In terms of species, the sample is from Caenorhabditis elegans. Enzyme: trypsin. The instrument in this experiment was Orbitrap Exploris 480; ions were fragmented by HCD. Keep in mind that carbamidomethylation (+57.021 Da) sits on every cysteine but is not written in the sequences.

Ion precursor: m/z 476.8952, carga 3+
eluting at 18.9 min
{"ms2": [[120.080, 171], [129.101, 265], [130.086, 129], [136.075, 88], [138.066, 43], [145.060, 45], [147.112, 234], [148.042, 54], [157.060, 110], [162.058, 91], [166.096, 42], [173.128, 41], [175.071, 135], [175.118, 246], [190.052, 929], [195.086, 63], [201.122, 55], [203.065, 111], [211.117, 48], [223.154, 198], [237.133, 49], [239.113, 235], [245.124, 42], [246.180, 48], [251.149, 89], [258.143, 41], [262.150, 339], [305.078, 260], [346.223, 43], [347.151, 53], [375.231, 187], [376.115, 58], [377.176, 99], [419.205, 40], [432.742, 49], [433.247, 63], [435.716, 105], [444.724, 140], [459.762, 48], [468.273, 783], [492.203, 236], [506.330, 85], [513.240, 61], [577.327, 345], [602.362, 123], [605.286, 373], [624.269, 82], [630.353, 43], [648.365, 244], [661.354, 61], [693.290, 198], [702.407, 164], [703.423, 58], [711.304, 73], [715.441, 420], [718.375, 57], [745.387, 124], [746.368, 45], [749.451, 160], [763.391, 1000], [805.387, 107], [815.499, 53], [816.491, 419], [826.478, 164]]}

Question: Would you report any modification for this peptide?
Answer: No, none to report.

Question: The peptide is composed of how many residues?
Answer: Number of residues: 13.

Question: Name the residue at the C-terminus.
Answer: Arginine, written R.

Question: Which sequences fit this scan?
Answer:
1. VHGDSQSLLDDSR	high, 99%

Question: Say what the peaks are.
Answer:
605.286 → y5
262.150 → y2
175.118 → y1
492.203 → y4
693.290 → b7-18
377.176 → y3
624.269 → b6
711.304 → b7
718.375 → y6
347.151 → b7-18^2
237.133 → b2
245.124 → y2-17

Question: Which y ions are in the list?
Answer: y1, y2, y3, y4, y5 and y6.

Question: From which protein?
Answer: protein kinase C (pkn-1, A0A4V0ILM7), residues 310 to 322.

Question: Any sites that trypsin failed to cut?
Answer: No missed cleavages.